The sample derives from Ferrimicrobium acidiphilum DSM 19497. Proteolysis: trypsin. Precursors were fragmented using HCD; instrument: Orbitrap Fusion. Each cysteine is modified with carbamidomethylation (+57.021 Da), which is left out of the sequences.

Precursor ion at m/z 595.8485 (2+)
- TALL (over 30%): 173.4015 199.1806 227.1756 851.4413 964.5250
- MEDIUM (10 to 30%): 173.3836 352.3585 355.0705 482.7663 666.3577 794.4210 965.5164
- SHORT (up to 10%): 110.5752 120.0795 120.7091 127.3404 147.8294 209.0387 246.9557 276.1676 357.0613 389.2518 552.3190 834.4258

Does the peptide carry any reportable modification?
No, none.

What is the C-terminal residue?
Arginine, R.

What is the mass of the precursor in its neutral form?
1189.682 Da, the result of (m/z minus 1.00728) times 2.

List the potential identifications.
LLLGQNYLTR, 99%

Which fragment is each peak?
199.18 is a2 | 227.18 is b2 | 276.17 is y2 | 389.25 is y3 | 482.77 is y8++ | 552.32 is y4 | 666.36 is y5 | 794.42 is y6 | 851.44 is y7 | 964.53 is y8

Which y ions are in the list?
y2, y3, y4, y5, y6, y7 and y8.

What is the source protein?
Hyaluronan synthase (hyaD1, A0A0D8FVD0), residues 266 to 275.